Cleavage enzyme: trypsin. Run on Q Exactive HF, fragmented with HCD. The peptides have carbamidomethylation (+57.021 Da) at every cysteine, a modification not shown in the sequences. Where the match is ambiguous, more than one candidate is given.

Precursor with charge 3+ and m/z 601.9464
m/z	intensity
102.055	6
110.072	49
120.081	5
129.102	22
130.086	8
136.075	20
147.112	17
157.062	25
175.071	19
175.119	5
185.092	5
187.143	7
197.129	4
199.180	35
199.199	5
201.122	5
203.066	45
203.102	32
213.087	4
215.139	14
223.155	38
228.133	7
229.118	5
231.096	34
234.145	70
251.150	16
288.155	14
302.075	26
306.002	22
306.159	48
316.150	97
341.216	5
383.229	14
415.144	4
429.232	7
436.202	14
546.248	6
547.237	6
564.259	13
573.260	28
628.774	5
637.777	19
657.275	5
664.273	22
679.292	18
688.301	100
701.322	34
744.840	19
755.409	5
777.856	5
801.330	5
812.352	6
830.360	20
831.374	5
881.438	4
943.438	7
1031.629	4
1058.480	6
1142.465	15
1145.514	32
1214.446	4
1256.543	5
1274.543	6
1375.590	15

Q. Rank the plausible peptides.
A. SDLITESDLEHQSDSK 99%

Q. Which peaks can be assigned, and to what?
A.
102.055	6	E immonium
110.072	49	H immonium
120.081	5	none
129.102	22	y1-H2O
130.086	8	y1-NH3
136.075	20	none
147.112	17	y1
157.062	25	none
175.071	19	a2
175.119	5	none
185.092	5	none
187.143	7	internal IT-CO
197.129	4	internal IT-H2O
199.180	35	none
199.199	5	none
201.122	5	internal DL-CO
203.066	45	b2
203.102	32	internal TE-CO
213.087	4	internal TE-H2O
215.139	14	internal IT
223.155	38	none
228.133	7	none
229.118	5	internal DL
231.096	34	internal TE
234.145	70	y2
251.150	16	none
288.155	14	a3
302.075	26	none
306.002	22	none
306.159	48	none
316.150	97	b3
341.216	5	none
383.229	14	none
415.144	4	none
429.232	7	b4
436.202	14	y4
546.248	6	y5-H2O
547.237	6	y5-NH3
564.259	13	y5
573.260	28	y10++
628.774	5	y11-H2O++
637.777	19	y11++
657.275	5	none
664.273	22	none
679.292	18	y12-H2O++
688.301	100	y12++
701.322	34	y6
744.840	19	y13++
755.409	5	none
777.856	5	none
801.330	5	none
812.352	6	y7-H2O
830.360	20	y7
831.374	5	none
881.438	4	none
943.438	7	y8
1031.629	4	none
1058.480	6	y9
1142.465	15	none
1145.514	32	y10
1214.446	4	none
1256.543	5	y11-H2O
1274.543	6	y11
1375.590	15	y12

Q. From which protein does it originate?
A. Uncharacterized protein At5g49945 (At5g49945, Q94CC0), residues 74 to 89 (other genes whose proteins hold it: 1).

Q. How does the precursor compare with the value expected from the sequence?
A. The calculated m/z comes out at 601.9463, for an error of +0.2 ppm.

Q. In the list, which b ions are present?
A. b2, b3 and b4.